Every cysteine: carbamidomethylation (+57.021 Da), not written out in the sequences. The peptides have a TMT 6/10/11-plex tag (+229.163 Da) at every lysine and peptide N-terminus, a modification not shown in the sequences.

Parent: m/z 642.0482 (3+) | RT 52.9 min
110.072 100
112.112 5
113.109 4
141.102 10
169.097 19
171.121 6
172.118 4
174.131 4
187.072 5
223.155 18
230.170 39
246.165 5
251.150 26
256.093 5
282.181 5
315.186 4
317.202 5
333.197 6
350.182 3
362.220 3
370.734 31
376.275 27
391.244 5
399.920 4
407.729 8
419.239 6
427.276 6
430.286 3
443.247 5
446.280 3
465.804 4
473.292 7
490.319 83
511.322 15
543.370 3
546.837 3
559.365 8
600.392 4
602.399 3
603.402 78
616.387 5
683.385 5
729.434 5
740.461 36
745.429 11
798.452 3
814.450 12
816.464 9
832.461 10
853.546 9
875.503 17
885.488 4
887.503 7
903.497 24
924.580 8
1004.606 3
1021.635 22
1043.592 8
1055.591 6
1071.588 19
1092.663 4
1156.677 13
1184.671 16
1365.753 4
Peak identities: none made
Peptide: not identified
Precursor neutral mass: 1923.123 Da

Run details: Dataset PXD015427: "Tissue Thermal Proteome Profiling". Species of origin: Rattus norvegicus. Digestion protease: trypsin. The measurements used Q Exactive as the mass spectrometer and HCD for fragmentation.